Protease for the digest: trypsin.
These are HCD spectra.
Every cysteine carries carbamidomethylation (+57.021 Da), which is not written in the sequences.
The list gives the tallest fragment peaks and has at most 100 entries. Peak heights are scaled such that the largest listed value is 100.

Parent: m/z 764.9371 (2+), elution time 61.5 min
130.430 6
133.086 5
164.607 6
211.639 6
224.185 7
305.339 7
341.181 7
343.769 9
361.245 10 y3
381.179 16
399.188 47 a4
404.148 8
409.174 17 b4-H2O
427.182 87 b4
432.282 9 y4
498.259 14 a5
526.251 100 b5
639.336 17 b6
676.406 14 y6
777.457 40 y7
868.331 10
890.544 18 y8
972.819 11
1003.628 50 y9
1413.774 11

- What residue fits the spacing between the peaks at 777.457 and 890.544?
  The spacing of 113.087 matches leucine or isoleucine (L/I), whose residue mass is 113.084.

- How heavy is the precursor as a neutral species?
  First m/z − 1.00728, then × 2: 1527.860 Da.

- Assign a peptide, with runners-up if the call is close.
  1. (pyro)-QDSLVILTIMATLK (confidence 0.99)

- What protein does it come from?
  Transmembrane protein 106C (TMEM106C, Q9BVX2), residues 128 to 141.

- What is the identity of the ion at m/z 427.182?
  The peak at m/z 427.182 is assigned to b4, which represents the first 4 residues (QDSL), charge 1+.